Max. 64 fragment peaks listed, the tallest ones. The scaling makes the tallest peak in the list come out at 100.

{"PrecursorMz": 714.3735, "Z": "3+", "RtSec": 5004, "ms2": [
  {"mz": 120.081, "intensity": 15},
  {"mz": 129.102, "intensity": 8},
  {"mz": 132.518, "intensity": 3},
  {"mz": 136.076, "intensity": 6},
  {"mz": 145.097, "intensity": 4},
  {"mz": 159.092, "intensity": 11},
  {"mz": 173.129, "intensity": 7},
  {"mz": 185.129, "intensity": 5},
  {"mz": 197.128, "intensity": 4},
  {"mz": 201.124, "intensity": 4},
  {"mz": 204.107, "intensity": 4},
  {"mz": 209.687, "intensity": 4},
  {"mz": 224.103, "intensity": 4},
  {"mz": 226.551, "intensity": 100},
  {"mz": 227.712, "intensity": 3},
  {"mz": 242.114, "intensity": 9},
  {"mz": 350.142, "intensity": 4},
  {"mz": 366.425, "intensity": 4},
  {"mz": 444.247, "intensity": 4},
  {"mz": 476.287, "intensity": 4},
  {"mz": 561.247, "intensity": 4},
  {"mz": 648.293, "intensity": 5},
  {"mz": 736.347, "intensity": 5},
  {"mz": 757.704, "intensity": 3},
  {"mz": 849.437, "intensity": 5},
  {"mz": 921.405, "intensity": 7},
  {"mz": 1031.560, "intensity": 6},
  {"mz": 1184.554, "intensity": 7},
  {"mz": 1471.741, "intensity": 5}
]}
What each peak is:
* 476.29 = y4
* 1184.55 = y9
* 736.35 = y12++ +STV
* 849.44 = y14++ +LI
* 444.25 = b5
* 129.10 = y1-H2O
* 242.11 = b3-H2O
* 145.10 = a2
* 120.08 = imm. F
* 159.09 = imm. W
Peptide: ATSLALISTVC[Carbamidomethyl]NTFWSNKK, tentative
Observed mass: 2140.099 Da

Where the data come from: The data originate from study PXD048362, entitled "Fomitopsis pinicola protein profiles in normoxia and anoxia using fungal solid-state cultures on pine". Sample species: Fomitopsis pinicola. The digestion used trypsin. Spectra were acquired on Orbitrap Exploris 480.